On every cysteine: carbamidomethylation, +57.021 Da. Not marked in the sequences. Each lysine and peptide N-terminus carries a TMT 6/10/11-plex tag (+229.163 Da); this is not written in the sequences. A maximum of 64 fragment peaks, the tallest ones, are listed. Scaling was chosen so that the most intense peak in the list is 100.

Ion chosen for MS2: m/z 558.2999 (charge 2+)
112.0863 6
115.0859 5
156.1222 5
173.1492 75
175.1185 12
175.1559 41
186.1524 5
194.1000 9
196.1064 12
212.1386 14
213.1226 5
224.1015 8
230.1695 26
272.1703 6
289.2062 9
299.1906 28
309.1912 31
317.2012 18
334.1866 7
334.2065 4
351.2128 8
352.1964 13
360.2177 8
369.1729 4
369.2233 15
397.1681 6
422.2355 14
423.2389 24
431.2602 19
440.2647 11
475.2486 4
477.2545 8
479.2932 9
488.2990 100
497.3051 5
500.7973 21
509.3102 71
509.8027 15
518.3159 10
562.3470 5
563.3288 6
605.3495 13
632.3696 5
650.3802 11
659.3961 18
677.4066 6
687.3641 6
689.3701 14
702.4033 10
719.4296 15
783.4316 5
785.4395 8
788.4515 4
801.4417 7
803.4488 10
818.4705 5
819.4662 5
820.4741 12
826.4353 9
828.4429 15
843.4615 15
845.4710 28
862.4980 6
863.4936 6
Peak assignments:
175.1185,y1
272.1703,y2
369.2233,y3
719.4296,y6
360.2177,y6++
397.1681,b1
351.2128,y3-H2O
352.1964,y3-NH3
605.3495,y5-NH3
702.4033,y6-NH3
369.1729,a1
509.3102,precursor-H3PO4++
112.0863,imm. R-NH3
230.1695,tag ion
Top hit: S(ph)PPRPPR - low
Precursor neutral mass: 1114.585 Da

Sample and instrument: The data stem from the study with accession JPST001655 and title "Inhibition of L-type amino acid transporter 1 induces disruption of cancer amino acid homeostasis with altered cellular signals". The sample analysed here came from Homo sapiens. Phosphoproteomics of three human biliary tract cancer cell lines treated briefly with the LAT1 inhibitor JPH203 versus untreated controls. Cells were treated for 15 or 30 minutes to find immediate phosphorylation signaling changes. The sample: material: biliary tract cancer cells; strain: KKU-100; time: 15 min; extract: Fe(III)-IMAC phosphopeptide enrichment. Digestion enzyme: trypsin. Spectra from Q Exactive.